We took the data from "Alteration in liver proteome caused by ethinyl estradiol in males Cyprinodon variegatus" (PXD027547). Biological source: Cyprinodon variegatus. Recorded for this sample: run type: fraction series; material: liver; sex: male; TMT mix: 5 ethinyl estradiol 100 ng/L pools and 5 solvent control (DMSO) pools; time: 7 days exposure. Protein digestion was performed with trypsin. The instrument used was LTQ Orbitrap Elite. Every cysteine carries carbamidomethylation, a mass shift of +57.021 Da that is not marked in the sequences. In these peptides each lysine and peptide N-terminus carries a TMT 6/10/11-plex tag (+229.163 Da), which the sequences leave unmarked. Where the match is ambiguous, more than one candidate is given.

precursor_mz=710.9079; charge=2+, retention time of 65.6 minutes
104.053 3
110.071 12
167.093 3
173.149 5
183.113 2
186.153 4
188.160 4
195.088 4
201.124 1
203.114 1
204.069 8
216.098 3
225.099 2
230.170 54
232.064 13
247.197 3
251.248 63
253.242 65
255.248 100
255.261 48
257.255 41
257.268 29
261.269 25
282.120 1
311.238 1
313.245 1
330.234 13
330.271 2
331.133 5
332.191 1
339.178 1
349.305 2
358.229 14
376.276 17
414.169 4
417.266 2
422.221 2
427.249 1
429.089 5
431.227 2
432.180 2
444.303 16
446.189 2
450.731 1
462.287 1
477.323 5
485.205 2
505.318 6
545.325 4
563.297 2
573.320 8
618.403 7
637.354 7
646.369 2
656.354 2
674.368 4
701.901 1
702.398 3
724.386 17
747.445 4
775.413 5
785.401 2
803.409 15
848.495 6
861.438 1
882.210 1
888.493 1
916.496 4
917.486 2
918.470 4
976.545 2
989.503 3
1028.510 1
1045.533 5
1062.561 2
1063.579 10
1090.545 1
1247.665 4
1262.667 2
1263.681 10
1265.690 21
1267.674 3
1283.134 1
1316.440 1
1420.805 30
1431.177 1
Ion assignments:
376.28  y1
505.32  y2
618.40  y3
747.45  y4
848.50  y5
976.55  y6
1063.58  y7
358.23  b1
573.32  b3
674.37  b4
803.41  b5
916.50  b6
1045.53  b7
427.25  b2-H2O
656.35  b4-H2O
785.40  b5-H2O
1028.51  b7-NH3
330.23  a1
417.27  a2
545.33  a3
646.37  a4
775.41  a5
888.49  a6
701.90  prec-H2O^2+
702.40  prec-NH3^2+
1420.81  prec
230.17  tag ion
Possible sequences:
  QSQTELEK: 99%
Chemical formula: C55[13C]8H107N13[15N]2O21; Calculated mass: 1419.7975 Da; Precursor mass error: +2.6 ppm; Explained intensity: 28%; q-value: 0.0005; Measured neutral mass: 1419.801 Da; Stretches of unproven order: none